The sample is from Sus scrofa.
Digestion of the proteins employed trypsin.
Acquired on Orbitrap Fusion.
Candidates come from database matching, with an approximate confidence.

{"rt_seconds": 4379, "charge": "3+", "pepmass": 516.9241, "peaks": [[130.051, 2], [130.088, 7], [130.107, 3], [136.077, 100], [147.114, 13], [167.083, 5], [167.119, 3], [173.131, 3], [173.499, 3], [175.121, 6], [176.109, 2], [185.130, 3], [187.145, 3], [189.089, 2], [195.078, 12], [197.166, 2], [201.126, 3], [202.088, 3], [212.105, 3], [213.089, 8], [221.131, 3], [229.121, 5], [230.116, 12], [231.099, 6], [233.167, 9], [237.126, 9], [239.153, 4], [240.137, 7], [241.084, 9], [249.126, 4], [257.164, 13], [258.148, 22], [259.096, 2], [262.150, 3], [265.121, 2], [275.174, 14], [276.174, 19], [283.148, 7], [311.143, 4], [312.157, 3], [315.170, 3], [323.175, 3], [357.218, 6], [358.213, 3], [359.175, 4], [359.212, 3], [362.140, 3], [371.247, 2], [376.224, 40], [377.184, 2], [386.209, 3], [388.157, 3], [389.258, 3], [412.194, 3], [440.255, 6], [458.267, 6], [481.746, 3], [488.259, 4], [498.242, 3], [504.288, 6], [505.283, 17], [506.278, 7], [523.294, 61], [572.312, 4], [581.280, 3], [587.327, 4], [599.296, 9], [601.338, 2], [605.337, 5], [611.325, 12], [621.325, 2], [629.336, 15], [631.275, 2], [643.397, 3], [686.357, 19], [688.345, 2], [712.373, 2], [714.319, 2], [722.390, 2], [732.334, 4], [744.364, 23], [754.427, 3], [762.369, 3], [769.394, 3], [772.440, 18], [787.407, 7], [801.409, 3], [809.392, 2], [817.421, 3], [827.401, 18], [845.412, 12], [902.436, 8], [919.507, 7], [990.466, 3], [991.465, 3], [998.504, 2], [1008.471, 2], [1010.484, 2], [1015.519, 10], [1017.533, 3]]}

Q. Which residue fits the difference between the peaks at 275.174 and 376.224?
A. Delta = 101.050; match: threonine (T) (residue mass 101.048).

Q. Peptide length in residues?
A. It has 12 residues.

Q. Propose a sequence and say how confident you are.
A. EEFKLDTYFTQK (very strong)

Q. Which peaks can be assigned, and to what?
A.
130.088,y1-17
136.077,immonium Y
147.114,y1
201.126,internal-LD-28
212.105,internal-TQ-18
221.131,internal-FT-28
229.121,internal-LD
230.116,internal-TQ
231.099,a2
237.126,internal-TY-28
241.084,b2-18
249.126,internal-FT
257.164,y2-18
258.148,y2-17
259.096,b2
262.150,y4^2+
265.121,internal-TY
275.174,y2
276.174,internal-FK
283.148,internal-YF-28
311.143,internal-YF
315.170,b5-18^2+
357.218,internal-KLD
358.213,y3-18
359.175,internal-FTQ-18
376.224,y3
377.184,internal-FTQ
388.157,b3-18
389.258,internal-FKL
412.194,internal-TYF
458.267,internal-KLDT
504.288,internal-FKLD
505.283,y4-18
523.294,y4
572.312,y9^2+
629.336,b5-18
686.357,y5
744.364,b6-18
762.369,b6
769.394,y6-18
787.407,y6
845.412,b7-18
902.436,y7
1008.471,b8-18
1015.519,y8